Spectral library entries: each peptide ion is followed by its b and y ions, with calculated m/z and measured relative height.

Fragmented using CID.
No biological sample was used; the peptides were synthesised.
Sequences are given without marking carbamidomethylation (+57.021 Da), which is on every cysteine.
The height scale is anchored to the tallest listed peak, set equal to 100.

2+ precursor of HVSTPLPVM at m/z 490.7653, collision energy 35
150.058	6	y1
249.127	3	y2
261.637	2	b5²⁺
346.180	76	y3
366.706	42	b7²⁺
416.240	60	b8²⁺
425.214	4	b4
459.264	4	y4
556.316	3	y5
635.351	100	b6
831.472	31	b8

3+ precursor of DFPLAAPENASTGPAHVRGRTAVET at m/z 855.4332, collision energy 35
473.239	2	b4
544.277	6	b5
615.314	10	b6
769.905	3	y15²⁺
805.424	2	y16²⁺
975.493	100	y19²⁺
1011.012	52	y20²⁺
1046.530	32	y21²⁺
1103.072	8	y22²⁺
1151.599	17	y23²⁺

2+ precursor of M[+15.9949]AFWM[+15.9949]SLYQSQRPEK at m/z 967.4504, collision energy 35
366.148	17	b3
373.208	25	y3
436.733	8	y7²⁺
529.309	25	y4
552.228	17	b4
574.807	8	y9²⁺
618.323	8	y10²⁺
657.368	25	y5
699.263	25	b5
744.400	100	y6
781.350	17	b12²⁺
784.880	50	y12²⁺
786.295	25	b6
829.876	25	b13²⁺
858.414	50	y13²⁺
872.458	83	y7
893.933	33	y14²⁺
894.398	83	b14²⁺
899.379	25	b7
1035.522	75	y8
1062.442	25	b8
1148.606	33	y9
1190.501	25	b9
1235.638	75	y10
1277.533	17	b10
1382.673	42	y11
1405.592	8	b11
1561.693	58	b12
1568.753	25	y12

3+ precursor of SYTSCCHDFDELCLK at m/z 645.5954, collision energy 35
251.103	6	b2
352.150	2	b3
420.228	1	y3
439.182	3	b4
533.312	2	y4
588.771	3	y9²⁺
637.216	11	b10²⁺
662.354	3	y5
668.787	3	y10²⁺
748.802	7	y11²⁺
777.381	3	y6
792.318	22	y12²⁺
842.842	100	y13²⁺
894.837	1	b14²⁺
924.450	2	y7
1039.476	1	y8

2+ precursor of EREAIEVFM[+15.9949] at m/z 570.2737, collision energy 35
166.053	12	y1
286.151	2	b2
313.122	100	y2
412.190	33	y3
414.217	3	b7²⁺
415.194	2	b3
486.231	6	b4
487.751	7	b8²⁺
505.752	2	y8²⁺
541.233	49	y4
599.315	52	b5
654.317	5	y5
725.354	1	y6
728.357	31	b6
827.426	92	b7
854.396	3	y7
974.494	51	b8

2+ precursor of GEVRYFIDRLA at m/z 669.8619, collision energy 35
359.240	21	y3
442.241	4	b4
474.267	3	y4
527.296	2	y8²⁺
568.796	16	b9²⁺
576.830	100	y9²⁺
587.351	5	y5
605.304	2	b5
625.338	10	b10²⁺
641.351	9	y10²⁺
734.420	4	y6
752.373	3	b6
865.457	5	b7
897.483	12	y7
980.484	31	b8

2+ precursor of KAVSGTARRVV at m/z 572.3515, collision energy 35
200.139	4	b2
299.208	9	b3
351.224	1	y6²⁺
373.256	17	y3
379.735	3	y7²⁺
386.240	7	b4
423.251	12	y8²⁺
443.261	18	b5
464.278	100	b9²⁺
472.785	77	y9²⁺
508.304	26	y10²⁺
513.812	96	b10²⁺
529.357	3	y4
544.309	3	b6
600.394	3	y5
615.346	3	b7
701.442	4	y6
758.463	7	y7
771.447	14	b8
845.495	10	y8
927.548	50	b9
944.564	5	y9
1015.601	3	y10
1026.617	1	b10

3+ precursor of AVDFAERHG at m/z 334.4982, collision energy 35
171.113	9	b2
358.677	4	y6²⁺
416.191	100	y7²⁺
465.725	7	y8²⁺